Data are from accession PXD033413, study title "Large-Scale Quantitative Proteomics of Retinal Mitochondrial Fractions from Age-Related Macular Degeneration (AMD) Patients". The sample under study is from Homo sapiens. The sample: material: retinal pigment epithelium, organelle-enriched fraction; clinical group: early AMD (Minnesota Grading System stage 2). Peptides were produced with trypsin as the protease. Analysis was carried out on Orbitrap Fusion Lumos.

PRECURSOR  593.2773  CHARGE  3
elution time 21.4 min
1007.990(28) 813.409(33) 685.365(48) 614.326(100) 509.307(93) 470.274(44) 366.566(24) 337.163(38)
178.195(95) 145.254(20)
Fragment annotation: 337.163 = b4; 470.274 = y4; 614.326 = y6; 685.365 = y7
Top hit: HAAGPGQDSGSQAGSPPTR - 90%
Elemental formula: C71H112N26O28
Calculated mass: 1776.8139 Da
Protein: Mitochondrial potassium channel (CCDC51, Q96ER9)
Species: Homo sapiens
Specificity: one end was not made by the enzyme